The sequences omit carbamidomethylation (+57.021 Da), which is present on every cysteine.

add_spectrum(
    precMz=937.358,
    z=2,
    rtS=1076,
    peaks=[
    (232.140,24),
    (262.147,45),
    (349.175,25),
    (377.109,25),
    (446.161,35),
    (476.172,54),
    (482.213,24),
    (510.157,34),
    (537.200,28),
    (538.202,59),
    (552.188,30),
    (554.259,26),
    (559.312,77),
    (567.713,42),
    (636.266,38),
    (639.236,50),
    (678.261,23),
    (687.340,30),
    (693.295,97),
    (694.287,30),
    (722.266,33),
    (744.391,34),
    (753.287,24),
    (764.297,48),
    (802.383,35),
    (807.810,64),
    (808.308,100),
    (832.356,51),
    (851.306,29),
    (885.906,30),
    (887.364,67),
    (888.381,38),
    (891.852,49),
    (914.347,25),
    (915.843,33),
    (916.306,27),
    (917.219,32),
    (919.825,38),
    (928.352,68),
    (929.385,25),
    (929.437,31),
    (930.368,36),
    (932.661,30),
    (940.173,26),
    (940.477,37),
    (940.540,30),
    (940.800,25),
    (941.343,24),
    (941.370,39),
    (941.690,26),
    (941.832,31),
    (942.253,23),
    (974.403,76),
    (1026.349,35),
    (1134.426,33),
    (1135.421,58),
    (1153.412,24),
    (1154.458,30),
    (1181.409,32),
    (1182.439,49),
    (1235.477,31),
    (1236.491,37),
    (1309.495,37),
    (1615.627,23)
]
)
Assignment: VCSEYTCSGHGVCDSR, probability 0.99
Modified residues: only the fixed ones | Elemental formula: C72H112N24O29S3 | Explained intensity: 41% | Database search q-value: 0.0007 | Measured neutral mass: 1872.701 Da | Termini: one end was not made by the enzyme | Order not shown by the fragments: V1-C2, G9-H10, C13-D14, S15-R16
Fragment matches: 262.147: y2+; 537.200: y4+; 636.266: y5+; 693.295: y6+; 887.364: y8+; 974.403: y9+; 1134.426: y10+; 567.713: y10++; 1235.477: y11+; 764.297: y13++; 807.810: y14++; 476.172: b4+; 639.236: b5+; 1181.409: b10+; 722.266: b6-H2O+; 1026.349: b9-H2O+; 928.352: prec-H2O++; 377.109: int(CSE); 808.308: y14++ iso1; 1236.491: y11+ iso1

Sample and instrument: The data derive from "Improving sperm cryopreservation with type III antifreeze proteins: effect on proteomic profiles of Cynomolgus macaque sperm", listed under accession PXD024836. Sample details: organism: Macaca fascicularis; material: sperm. Proteins were digested with trypsin. Acquisition was done on timsTOF Pro.